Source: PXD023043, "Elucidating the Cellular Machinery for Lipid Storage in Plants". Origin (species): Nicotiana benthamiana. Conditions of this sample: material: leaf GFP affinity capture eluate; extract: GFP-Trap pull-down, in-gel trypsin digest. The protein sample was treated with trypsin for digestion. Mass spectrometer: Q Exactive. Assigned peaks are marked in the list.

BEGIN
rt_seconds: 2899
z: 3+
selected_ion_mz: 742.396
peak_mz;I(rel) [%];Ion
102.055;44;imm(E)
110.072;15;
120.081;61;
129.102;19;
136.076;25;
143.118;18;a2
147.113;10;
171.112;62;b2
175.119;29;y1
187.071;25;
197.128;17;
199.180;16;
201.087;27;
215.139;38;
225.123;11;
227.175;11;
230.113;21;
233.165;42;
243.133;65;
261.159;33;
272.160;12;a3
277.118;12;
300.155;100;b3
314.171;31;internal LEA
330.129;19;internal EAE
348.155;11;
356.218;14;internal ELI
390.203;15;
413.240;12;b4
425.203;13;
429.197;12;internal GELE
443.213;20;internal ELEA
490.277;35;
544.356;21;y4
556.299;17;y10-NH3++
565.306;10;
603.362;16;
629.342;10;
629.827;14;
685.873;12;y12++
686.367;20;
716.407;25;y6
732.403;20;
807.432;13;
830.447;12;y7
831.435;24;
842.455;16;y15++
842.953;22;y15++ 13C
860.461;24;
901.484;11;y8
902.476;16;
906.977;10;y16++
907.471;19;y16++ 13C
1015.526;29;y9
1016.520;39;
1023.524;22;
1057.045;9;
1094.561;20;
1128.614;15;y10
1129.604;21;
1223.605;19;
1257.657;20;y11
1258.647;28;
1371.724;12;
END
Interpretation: LGELEAELIEINANGDKLQR, very strong, 99%
Chemical formula: C95H161N27O34 | Calculated monoisotopic mass: 2224.1699 Da | Explained intensity: 41% | Backbone bonds with an ion: 13 of 19 | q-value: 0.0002 | Order not shown by the fragments: L1-G2, A6-L8, G15-D16, K17-Q19